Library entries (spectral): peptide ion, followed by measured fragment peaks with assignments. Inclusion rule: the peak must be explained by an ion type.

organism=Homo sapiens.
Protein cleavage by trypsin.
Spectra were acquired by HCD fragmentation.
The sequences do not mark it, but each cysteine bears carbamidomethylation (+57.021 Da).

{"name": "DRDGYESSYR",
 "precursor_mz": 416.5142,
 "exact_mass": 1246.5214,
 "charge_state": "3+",
 "mzs": [512.2469,607.2471,136.0759,444.1839,623.2789,425.2138,102.0555,579.2522,338.1824,641.2883,175.1192,736.2892,708.2953,494.2367,387.1610,321.1554,256.6275,255.1092,213.1111,175.0714,528.2059,407.2057,147.0767,272.1354,805.3102,158.0926,427.1577],
 "intensities": [999,799,761,559,356,341,307,273,205,197,186,172,65,54,46,44,39,37,37,34,32,31,31,28,27,25,25],
 "label": ["y(4)","b(5)","imm(Y)","b(4)","y(5)-H2O","y(3)","imm(E)","a(5)","y(2)","y(5)","y(1)","b(6)","a(6)","y(4)-H2O","b(3)","y(2)-NH3","y(4)²⁺","b(2)-NH3","y(3)²⁺","int. SS","b(9)-H2O²⁺","y(3)-H2O","int. SS-CO","b(2)","b(7)-H2O","y(1)-NH3","b(4)-NH3"]}
Estimated confidence: 0.99

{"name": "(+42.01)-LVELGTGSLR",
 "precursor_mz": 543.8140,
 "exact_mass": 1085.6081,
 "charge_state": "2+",
 "mzs": [590.3283,703.4119,255.1714,832.4553,229.1192,384.2146,215.1399,432.2580,201.1243,533.3058,175.1197,814.4433,572.3177,243.1348,685.3994,375.2379,156.1024,128.1077,931.5197,288.2048],
 "intensities": [999,523,496,420,405,319,175,165,155,150,132,115,87,74,65,57,43,42,40,31],
 "label": ["y(6)","y(7)","b(2)","y(8)","int. VE","b(3)","int. EL-CO","y(4)","int. SL","y(5)","y(1)","y(8)-H2O","y(6)-H2O","int. EL","y(7)-H2O","y(3)","b(1)","a(1)","y(9)","y(2)"]}
Estimated confidence: 0.99

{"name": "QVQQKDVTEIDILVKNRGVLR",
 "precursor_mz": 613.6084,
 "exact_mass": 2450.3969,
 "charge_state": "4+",
 "mzs": [641.9038,609.3555,609.6055,609.1057,698.4465,762.9668,584.3892,527.8478,813.4906,200.1400,471.3060,710.3511,228.1353,809.4163,465.9652,920.5428,455.7371,421.7701,389.9280,355.1869,339.1656,863.0250,175.1197,519.7657,542.6622,1039.5042,231.0981],
 "intensities": [999,969,756,668,588,485,445,425,399,295,183,138,129,122,101,101,78,76,74,70,69,67,65,65,64,64,60],
 "label": ["y(11)²⁺","parent-NH3⁴⁺","parent-NH3⁴⁺ 13C","parent-H2O⁴⁺","y(12)²⁺","y(13)²⁺","y(10)²⁺","y(9)²⁺","y(14)²⁺","a(2)","y(8)²⁺","b(6)-NH3","b(2)","b(7)-NH3","y(12)³⁺","y(16)²⁺","b(8)-NH3²⁺","y(7)²⁺","y(10)³⁺","b(6)-H2O²⁺","b(3)-NH3","y(15)²⁺","y(1)","b(9)-H2O²⁺","y(14)³⁺","b(9)-NH3","int. TE"]}
Estimated confidence: 0.99